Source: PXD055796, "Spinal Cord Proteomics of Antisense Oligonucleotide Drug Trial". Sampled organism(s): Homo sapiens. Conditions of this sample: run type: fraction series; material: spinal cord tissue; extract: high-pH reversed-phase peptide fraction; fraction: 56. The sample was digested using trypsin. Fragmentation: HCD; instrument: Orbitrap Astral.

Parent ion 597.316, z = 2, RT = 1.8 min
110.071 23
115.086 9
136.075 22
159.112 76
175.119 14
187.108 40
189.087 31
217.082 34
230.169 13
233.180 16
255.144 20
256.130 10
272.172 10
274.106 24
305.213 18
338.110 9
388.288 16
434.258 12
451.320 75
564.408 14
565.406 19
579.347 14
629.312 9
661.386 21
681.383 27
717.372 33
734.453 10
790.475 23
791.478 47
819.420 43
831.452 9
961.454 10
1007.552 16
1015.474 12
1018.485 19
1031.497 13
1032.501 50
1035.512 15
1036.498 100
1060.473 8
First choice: [+304.2071]-GDLATC[+57.0215]PR
P(correct): 90%
PTMs: a TMTpro tag on the N-terminus and carbamidomethylation on C6; Elemental formula: C43[13C]7H85N13[15N]2O16S; Explained intensity: 12%; Cleavages seen: 4 of 7; Protein's organism: Homo sapiens
Peak identities:
m/z 175.119: y1
m/z 272.172: y2
m/z 717.372: y6
m/z 661.386: b4
m/z 255.144: y2-NH3
m/z 305.213: tag ion